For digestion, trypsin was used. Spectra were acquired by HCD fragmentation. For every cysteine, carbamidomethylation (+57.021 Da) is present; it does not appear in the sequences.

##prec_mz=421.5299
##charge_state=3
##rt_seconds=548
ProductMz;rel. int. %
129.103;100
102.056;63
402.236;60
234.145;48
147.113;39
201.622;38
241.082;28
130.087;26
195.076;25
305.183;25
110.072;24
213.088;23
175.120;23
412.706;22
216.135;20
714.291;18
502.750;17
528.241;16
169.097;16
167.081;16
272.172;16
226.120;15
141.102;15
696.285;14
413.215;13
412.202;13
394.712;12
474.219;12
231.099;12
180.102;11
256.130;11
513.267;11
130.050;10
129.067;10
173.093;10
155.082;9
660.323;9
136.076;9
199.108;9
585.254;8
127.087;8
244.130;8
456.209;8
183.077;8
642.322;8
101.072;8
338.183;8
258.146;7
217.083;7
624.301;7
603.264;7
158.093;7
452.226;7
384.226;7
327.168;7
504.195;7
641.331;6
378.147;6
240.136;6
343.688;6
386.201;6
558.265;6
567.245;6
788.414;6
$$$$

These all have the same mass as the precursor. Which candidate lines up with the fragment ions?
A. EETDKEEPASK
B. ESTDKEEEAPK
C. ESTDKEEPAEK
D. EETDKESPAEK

Choose A, EETDKEEPASK. Matched ions (b and y): 11 for A, 2 for B, 2 for C and 7 for D.

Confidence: confident
Matched peaks:
mz,ion
147.113,y(1)
234.145,y(2)
305.183,y(3)
402.236,y(4)
201.622,y(4)^2
660.323,y(6)
788.414,y(7)
394.712,y(7)^2
452.226,y(8)^2
502.750,y(9)^2
603.264,b(5)
129.103,y(1)-H2O
130.087,y(1)-NH3
216.135,y(2)-H2O
384.226,y(4)-H2O
513.267,y(5)-H2O
386.201,y(7)-NH3^2
558.265,y(10)-H2O^2
241.082,b(2)-H2O
585.254,b(5)-H2O
714.291,b(6)-H2O
102.056,a(1)
231.099,a(2)
141.102,int PA-CO
169.097,int PA
217.083,int TD
240.136,int KE-H2O
244.130,int DK
256.130,int PAS
258.146,int KE
474.219,int ETDK